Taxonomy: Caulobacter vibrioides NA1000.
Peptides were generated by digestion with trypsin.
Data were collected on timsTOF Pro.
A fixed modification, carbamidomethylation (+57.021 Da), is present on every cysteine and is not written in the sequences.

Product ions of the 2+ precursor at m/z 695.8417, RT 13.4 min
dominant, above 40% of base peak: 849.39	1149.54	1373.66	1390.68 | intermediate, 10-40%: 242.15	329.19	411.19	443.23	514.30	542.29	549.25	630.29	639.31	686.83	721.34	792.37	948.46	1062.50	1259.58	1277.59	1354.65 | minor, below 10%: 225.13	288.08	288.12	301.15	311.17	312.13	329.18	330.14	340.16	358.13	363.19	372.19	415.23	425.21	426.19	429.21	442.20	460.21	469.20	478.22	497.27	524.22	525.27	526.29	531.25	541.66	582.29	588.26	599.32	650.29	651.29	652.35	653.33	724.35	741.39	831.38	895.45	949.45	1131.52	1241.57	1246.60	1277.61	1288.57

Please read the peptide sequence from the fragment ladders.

Precursor record: m/z 695.8417 | charge 2+ | neutral mass 1389.669 Da.

y ions: C-terminus first, starting mass water plus a proton (19.018):
y 363.19: +344.17 = a stretch that the mass alone does not identify
y 478.22: +115.03 = D
y 549.25: +71.03 = A
y 650.29: +101.04 = T
y 721.34: +71.05 = A
y 792.37: +71.03 = A
y 849.39: +57.02 = G
y 948.46: +99.07 = V
y 1062.50: +114.04 = N
y 1149.54: +87.04 = S
y 1277.59: +128.05 = Q
Delta (MH+ - last y): 113.09 = L/I

b ions, from the N-terminus, starting at a proton (1.007):
b2 242.15: +241.14 = a gap consistent with L/I + Q
b3 329.19: +87.04 = S
b4 443.23: +114.04 = N
b5 542.29: +99.06 = V
b6 599.32: +57.03 = G
b8 741.39: +142.07 = a mass that would fit A + A

Partial sequence: LQSNVGAATAD{344.17}. L is written for L/I.

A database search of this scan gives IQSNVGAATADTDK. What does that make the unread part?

TDK weighs 344.170, for the gap of 344.17.
The peptide's calculated mass is 1389.674 Da.

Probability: 0.99
Peak labels:
* 225.13 = b2-NH3
* 242.15 = b2
* 288.12 = internal-TAD
* 301.15 = internal-SNV
* 311.17 = b3-H2O
* 312.13 = internal-QSN-H2O
* 329.19 = b3
* 330.14 = internal-QSN
* 363.19 = y3
* 425.21 = b4-H2O
* 426.19 = b4-NH3
* 429.21 = internal-QSNV
* 443.23 = b4
* 460.21 = y4-H2O
* 478.22 = y4
* 514.30 = a5
* 525.27 = b5-NH3
* 542.29 = b5
* 549.25 = y5
* 582.29 = b6-NH3
* 599.32 = b6
* 630.29 = y13-H2O++
* 639.31 = y13++
* 650.29 = y6
* 652.35 = b7-H2O
* 653.33 = b7-NH3
* 686.83 = precursor-H2O++
* 721.34 = y7
* 724.35 = b8-NH3
* 741.39 = b8
* 792.37 = y8
* 831.38 = y9-H2O
* 849.39 = y9
* 895.45 = b10-H2O
* 948.46 = y10
* 1062.50 = y11
* 1131.52 = y12-H2O
* 1149.54 = y12
* 1259.58 = y13-H2O
* 1277.59 = y13
* 1390.68 = precursor